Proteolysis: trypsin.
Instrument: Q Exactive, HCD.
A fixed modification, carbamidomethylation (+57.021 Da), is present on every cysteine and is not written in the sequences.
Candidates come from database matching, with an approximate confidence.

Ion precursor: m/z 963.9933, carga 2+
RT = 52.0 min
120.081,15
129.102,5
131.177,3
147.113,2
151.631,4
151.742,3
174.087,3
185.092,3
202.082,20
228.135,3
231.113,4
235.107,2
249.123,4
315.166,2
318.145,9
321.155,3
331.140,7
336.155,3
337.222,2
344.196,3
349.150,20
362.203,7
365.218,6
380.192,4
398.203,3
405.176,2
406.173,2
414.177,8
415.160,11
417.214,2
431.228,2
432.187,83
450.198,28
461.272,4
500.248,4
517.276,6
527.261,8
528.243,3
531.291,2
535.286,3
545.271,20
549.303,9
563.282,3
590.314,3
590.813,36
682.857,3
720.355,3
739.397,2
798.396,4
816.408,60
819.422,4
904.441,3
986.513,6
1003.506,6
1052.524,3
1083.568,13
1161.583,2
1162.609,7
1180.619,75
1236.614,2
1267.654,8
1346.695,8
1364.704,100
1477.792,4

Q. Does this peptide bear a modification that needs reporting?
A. No modification to report.

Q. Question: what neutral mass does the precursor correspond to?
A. Evaluating 2 × (m/z − 1.00728) gives 1925.972 Da.

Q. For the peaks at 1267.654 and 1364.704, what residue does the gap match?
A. A gap of 97.050 fits proline (P), residue mass 97.053.

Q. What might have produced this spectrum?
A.
1. NSFTIPSPPGIPEEVGTGK | confident, 99%

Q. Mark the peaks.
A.
147.113 y1
362.203 y4
461.272 y5
590.314 y6
816.408 y8
986.513 y10
1083.568 y11
1180.619 y12
590.813 y12^2+
1267.654 y13
1364.704 y14
682.857 y14^2+
1477.792 y15
739.397 y15^2+
202.082 b2
349.150 b3
450.198 b4
563.282 b5
129.102 y1-H2O
344.196 y4-H2O
798.396 y8-H2O
1162.609 y12-H2O
1346.695 y14-H2O
331.140 b3-H2O
432.187 b4-H2O
545.271 b5-H2O
174.087 a2
321.155 a3
535.286 a5
185.092 PS internal
231.113 FT-H2O internal
235.107 SF internal
249.123 FT internal
315.166 VGTG internal
318.145 SFT-H2O internal
336.155 SFT internal
365.218 PPGI internal
549.303 PSPPGI internal
120.081 imm F

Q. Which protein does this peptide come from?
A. Titin (TTN, Q8WZ42), residues 30162 to 30180.